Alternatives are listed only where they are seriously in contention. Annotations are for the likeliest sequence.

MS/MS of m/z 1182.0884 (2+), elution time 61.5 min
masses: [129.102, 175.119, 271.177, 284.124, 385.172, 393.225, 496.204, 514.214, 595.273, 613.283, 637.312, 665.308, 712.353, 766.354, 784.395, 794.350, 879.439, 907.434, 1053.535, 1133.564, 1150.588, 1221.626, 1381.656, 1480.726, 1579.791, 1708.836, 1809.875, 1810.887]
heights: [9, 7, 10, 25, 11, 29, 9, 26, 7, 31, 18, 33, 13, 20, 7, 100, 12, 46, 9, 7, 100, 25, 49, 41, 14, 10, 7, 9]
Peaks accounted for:
175.119 → y1
271.177 → b2
284.124 → internal-PAD
385.172 → internal-PADT
393.225 → y3
514.214 → internal-PADTE
613.283 → internal-PADTEV
1053.535 → y9
1133.564 → y10-NH3
1150.588 → y10
1221.626 → y11
1381.656 → y12
1480.726 → y13
1579.791 → b15
1708.836 → y15
1809.875 → y16
1810.887 → y16 isotope
Putative peptide: [+43.0058]-KVPADTEVVC[+57.0215]APPTAYIDFAR (firm, 99%)
Modifications: carbamylation on the N-terminus and carbamidomethylation on C10; Source protein: Triosephosphate isomerase (TPI1, P60174); Position in protein: 33-53; Observed mass: 2362.162 Da; Order not fixed by the main ion series: K1-V2, P3-D5, E7-V8, P13-A15, Y16-D18, F19-A20

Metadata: The sample derives from Homo sapiens. Conditions of this sample: clinical group: histologically normal; time: adult; material: CD4+ T cells; extract: basic reversed-phase peptide fractionation; method: basic reversed-phase fractionation, LTQ Orbitrap Elite; fraction: 11. The peptide ions were fragmented by HCD.